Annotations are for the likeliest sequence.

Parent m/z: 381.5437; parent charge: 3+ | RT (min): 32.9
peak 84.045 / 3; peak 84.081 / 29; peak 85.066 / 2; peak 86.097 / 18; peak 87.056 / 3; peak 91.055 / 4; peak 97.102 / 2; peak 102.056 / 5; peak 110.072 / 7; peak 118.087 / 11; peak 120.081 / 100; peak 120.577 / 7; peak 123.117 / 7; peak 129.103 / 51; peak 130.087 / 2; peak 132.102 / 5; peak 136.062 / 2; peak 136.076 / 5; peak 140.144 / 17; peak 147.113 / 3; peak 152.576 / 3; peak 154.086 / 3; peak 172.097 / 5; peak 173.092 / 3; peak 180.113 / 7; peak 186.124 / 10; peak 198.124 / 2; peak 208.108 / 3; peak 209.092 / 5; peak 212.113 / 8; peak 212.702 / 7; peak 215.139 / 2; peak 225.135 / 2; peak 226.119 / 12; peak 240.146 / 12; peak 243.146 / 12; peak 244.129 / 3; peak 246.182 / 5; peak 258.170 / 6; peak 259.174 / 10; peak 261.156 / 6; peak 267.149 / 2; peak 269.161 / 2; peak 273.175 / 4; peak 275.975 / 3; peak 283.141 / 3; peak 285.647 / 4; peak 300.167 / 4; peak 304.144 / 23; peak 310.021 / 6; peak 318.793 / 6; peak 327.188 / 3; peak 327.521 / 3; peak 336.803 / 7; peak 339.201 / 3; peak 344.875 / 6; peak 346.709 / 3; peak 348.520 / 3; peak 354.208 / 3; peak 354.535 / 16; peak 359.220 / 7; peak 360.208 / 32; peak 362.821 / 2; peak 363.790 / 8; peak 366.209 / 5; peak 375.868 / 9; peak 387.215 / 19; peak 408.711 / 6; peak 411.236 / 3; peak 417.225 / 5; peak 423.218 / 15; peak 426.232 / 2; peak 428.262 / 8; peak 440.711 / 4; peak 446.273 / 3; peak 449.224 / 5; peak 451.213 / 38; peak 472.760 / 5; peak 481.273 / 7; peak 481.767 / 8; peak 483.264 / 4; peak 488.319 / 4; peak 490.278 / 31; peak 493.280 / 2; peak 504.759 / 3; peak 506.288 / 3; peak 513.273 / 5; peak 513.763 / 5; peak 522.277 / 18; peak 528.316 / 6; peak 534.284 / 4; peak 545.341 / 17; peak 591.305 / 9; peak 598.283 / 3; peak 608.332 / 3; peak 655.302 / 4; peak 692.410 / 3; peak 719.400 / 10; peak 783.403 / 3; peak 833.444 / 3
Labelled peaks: 118.087 = y1 +V; 246.182 = y2 +K; 488.319 = y4 +KN; 545.341 = y5 +G; 273.175 = y5^2+; 692.410 = y6 +F; 346.709 = y6^2+; 304.144 = b2 +RM[+15.9949]; 152.576 = b2^2+; 451.213 = b3 +F; 598.283 = b4 +F; 655.302 = b5 +G; 783.403 = b6 +K; 449.224 = b7^2+ +N; 513.273 = b8^2+ +K; 528.316 = y5-17; 240.146 = b2-64; 387.215 = b3-64; 534.284 = b4-64; 591.305 = b5-64; 719.400 = b6-64; 833.444 = b7-64; 440.711 = b7-17^2+; 504.759 = b8-17^2+; 423.218 = a3; 360.208 = precursor-64^3+; 375.868 = precursor-17^3+; 300.167 = int. GKN; 428.262 = int. GKNK; 84.081 = Imm-K-17; 87.056 = Imm-N; 120.081 = Imm-F
Candidate peptides: {"RM[+15.9949]FFGKNKV": "firm"}
Molecular formula: C52H83N15O12S | Precursor error: +2.3 ppm | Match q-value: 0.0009

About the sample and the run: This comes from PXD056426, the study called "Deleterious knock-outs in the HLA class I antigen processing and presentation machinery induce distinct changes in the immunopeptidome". The sample was sourced from Homo sapiens. Conditions of this sample: strain: HAP1; material: cultured cells; extract: HLA class I immunopeptides (W6/32 immunoprecipitation). These are peptides measured without any protease digest. How were the spectra acquired? On Q Exactive HF, using HCD.